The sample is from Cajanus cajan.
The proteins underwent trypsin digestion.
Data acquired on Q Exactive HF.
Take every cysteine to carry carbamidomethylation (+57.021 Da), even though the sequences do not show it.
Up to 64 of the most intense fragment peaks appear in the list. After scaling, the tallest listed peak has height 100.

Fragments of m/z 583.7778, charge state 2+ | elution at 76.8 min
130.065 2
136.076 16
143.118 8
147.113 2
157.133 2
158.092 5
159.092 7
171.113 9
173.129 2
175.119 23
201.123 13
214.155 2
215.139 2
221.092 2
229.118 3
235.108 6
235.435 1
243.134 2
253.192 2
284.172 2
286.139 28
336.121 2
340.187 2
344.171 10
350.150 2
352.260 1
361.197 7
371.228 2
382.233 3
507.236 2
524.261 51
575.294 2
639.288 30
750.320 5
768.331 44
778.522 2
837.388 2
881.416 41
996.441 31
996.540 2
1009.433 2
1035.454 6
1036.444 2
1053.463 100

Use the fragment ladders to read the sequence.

With m/z 583.7778 and charge 2+, the precursor has a neutral mass of 1165.541 Da.

y ladder (C-terminus first), start = water + proton (19.018):
y1 175.119: +156.101 = R
y2 361.197: +186.078 = W
y3 524.261: +163.064 = Y
y4 639.288: +115.027 = D
y5 768.331: +129.043 = E
y6 881.416: +113.085 = L/I
y7 996.441: +115.025 = D
y8 1053.463: +57.022 = G
From: last y ion; to: whole peptide (MH+); difference: 113.09 = L/I

b ladder (N-terminus first), start = proton (1.007):
b2 171.113: +170.106 = a gap that fits A + V, or G + L/I (order open)
b3 286.139: +115.026 = D

Match = IGDLEDYWR, mass (calc.) = 1165.540 Da. These steps cannot tell L from I.

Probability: 99%
Peak annotations:
y1: 175.119
y2: 361.197
y3: 524.261
y4: 639.288
y5: 768.331
y6: 881.416
y7: 996.441
y8: 1053.463
b2: 171.113
b3: 286.139
y1-17: 158.092
y2-17: 344.171
y3-17: 507.236
y5-18: 750.320
y8-18: 1035.454
y8-17: 1036.444
a2: 143.118
int DL-28: 201.123
int LE-28: 215.139
int DL: 229.118
int LE: 243.134
int YW: 350.150
immonium Y: 136.076
immonium W: 159.092